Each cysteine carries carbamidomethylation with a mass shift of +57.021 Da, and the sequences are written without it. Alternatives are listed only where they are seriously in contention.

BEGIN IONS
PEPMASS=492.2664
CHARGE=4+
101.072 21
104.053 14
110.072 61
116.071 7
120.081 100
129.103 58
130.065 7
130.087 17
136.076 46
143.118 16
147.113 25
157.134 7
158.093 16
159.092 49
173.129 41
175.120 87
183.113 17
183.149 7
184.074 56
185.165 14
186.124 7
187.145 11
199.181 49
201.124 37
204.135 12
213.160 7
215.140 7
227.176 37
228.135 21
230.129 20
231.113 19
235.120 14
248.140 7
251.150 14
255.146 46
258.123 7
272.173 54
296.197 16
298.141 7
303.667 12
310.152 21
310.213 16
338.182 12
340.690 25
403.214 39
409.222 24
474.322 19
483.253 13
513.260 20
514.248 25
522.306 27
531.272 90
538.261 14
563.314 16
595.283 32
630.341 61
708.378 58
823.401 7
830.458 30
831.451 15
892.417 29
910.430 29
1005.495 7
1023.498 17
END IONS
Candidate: ATHLDGLDSLLSIVQMPR
How sure: firm
Modified residues: none
Calculated mass: 1965.0353 Da
Mass error: +0.6 ppm
Matched intensity: 58%
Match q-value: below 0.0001
From protein: Phosphoribosylaminoimidazole carboxylase (NCU03194, Q7SGX5)
Taxon: Neurospora crassa
Observed mass: 1965.036 Da
Residues whose order the peaks leave open: A1-H3, L4-D5, S12-I13
Peak identities: imm(Q) (101.072); imm(M) (104.053); imm(H) (110.072); y1-NH3 (158.093); internal SL-CO (173.129); y1 (175.120); internal SL-H2O (183.113); internal IV-CO (185.165); internal LL-CO (199.181); internal SL (201.124); internal IV (213.160); internal LL (227.176); internal VQ (228.135); internal HL (251.150); y2-NH3 (255.146); y2 (272.173); b3 (310.152); y3 (403.214); y4-H2O (513.260); y4-NH3 (514.248); y4 (531.272); b5 (538.261); b6 (595.283); y5 (630.341); b7 (708.378); b8 (823.401); y7 (830.458); b9-H2O (892.417); b9 (910.430); b10-H2O (1005.495)

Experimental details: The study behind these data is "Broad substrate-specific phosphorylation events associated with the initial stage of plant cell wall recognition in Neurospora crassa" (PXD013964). The sample comes from Neurospora crassa. Experimental condition: strain: FGSC 2489; genotype: wild type; medium: Vogel's salts, pre-grown on 2% sucrose; treatment: cellobiose; dose: 0.5%; time: 2 minute. Proteolysis: trypsin. The instrument used was Q Exactive.